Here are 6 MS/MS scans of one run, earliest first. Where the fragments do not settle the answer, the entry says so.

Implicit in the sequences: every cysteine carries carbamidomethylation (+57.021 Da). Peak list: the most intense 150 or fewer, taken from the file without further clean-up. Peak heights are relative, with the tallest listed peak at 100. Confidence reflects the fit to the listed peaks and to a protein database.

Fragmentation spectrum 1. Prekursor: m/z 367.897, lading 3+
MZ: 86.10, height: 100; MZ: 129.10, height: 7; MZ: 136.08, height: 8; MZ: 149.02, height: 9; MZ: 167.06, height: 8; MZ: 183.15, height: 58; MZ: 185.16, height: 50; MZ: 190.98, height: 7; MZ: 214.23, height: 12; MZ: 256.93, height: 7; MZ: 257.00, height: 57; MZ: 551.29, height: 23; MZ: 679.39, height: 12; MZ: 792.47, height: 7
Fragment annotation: 679.39 is y6; 792.47 is y7; 129.10 is y1-H2O; 185.16 is a2; 86.10 is imm(L/I); 136.08 is imm(Y)
Peptide call: VIPLGVYGRK
ID confidence: 0.60
Lower-ranked matches: anything else (prob. 0.40)

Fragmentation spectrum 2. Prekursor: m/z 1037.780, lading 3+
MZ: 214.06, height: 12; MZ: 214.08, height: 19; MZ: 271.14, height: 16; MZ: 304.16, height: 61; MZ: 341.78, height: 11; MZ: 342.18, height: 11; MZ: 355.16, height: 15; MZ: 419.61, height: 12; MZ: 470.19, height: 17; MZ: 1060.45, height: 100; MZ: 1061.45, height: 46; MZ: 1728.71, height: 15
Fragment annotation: 304.16 is y2; 1060.45 is y10; 1728.71 is y17; 271.14 is b3; 342.18 is b4; 355.16 is int APAD; 470.19 is int PAADD; 1061.45 is y10+i
Peptide call: AAQAPADETEAADAAPAADDAQPTADADADER
ID confidence: 0.60
Lower-ranked matches: anything else (prob. 0.40)

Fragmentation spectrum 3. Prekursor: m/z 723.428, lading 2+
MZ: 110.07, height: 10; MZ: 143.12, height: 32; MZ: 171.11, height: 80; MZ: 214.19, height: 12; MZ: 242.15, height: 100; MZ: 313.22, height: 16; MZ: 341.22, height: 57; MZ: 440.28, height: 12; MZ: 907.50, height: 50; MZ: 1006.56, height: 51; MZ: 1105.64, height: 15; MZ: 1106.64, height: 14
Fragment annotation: 907.50 is y7; 1006.56 is y8; 1105.64 is y9; 171.11 is b2; 242.15 is b3; 341.22 is b4; 440.28 is b5; 143.12 is a2; 313.22 is a4; 1106.64 is y9+i
Peptide call: VAAVVVTFNRLEK
ID confidence: 0.90

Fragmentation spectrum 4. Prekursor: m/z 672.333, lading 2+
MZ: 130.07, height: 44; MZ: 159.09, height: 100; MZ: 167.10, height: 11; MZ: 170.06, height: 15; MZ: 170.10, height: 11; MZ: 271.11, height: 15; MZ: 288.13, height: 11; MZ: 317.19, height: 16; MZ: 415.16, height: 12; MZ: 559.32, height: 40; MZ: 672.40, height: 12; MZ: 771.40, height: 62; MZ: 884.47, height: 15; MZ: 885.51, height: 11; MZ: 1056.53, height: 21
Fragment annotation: 317.19 is y3; 559.32 is y5; 771.40 is y7; 1056.53 is y10; 288.13 is b2; 159.09 is imm(W)
Peptide call: WTGDLPDIEAAR
ID confidence: 0.90

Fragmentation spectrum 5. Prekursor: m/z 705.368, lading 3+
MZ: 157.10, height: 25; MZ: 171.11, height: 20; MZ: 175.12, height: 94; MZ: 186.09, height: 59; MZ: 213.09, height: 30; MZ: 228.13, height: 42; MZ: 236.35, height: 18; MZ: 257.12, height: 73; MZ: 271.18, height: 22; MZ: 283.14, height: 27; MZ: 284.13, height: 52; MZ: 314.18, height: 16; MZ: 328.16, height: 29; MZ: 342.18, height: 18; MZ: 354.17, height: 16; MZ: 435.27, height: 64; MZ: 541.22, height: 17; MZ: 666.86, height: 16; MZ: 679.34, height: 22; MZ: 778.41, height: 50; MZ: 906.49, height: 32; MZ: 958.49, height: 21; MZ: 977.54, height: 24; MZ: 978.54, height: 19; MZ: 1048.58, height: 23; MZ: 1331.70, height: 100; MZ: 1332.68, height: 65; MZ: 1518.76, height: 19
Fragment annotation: 175.12 is y1; 435.27 is y3; 679.34 is y5; 778.41 is y6; 906.49 is y7; 977.54 is y8; 1048.58 is y9; 1331.70 is y12; 157.10 is b2; 171.11 is int IG; 186.09 is int GGA; 213.09 is int DP; 228.13 is int IGG; 257.12 is int GGAA; 271.18 is int AAK; 284.13 is int ADP; 978.54 is y8+i
Peptide call: GVIGGAAAADPDAAAKVEDLFR
ID confidence: 0.90

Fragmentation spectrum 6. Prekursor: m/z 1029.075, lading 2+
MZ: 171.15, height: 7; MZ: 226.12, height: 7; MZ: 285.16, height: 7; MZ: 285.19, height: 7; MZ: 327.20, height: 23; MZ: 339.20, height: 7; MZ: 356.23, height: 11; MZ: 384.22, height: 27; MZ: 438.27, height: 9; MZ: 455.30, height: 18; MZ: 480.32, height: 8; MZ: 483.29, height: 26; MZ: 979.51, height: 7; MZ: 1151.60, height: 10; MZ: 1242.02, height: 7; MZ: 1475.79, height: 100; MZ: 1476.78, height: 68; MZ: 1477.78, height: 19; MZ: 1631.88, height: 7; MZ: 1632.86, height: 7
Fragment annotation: 1151.60 is y11; 1475.79 is y14; 1631.88 is y16; 327.20 is b4; 483.29 is b6; 171.15 is a2; 455.30 is a6; 226.12 is int PQ; 285.16 is int AGVG; 1476.78 is y14+i; 1477.78 is y14+2i
Peptide call: VVAGVGVPQVTAVYEASLAAR
ID confidence: 0.90

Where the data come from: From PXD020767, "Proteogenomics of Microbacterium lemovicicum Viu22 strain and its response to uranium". Material from Microbacterium sp. LEw-1055 was analysed. Sample details: strain: Viu22. The enzyme used for digestion was trypsin. Measurements were performed with Q Exactive HF as the instrument.